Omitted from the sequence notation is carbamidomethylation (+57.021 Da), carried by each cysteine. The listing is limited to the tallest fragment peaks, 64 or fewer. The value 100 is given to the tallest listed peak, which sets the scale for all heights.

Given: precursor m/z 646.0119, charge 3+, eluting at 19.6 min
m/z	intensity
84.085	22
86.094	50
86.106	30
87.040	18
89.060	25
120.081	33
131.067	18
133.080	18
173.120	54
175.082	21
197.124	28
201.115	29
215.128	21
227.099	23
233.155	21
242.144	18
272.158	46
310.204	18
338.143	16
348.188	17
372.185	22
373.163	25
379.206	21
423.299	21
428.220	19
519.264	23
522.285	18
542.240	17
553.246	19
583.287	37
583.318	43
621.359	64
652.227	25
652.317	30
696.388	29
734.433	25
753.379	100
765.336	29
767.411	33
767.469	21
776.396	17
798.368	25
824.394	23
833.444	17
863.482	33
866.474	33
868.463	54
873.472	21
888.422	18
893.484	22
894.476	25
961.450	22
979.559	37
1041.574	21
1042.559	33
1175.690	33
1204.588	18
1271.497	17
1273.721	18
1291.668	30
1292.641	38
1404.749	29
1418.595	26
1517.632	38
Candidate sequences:
* SLALFLSYFSNKYNIR - good
Modified residues: none
Precursor error: -6.0 ppm
Explained intensity: 22%
Fragment assignments: 894.476 y7 | 1204.588 y9 | 1291.668 y10 | 1404.749 y11 | 776.396 y12 2+ | 868.463 y14 2+ | 272.158 b3 | 1042.559 b9 | 767.411 y12-H2O 2+ | 348.188 FLS internal | 86.094 immonium L/I | 120.081 immonium F

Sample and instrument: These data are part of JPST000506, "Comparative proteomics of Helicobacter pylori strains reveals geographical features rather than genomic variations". Recorded for this sample: organism: Helicobacter pylori. The sample was digested using trypsin.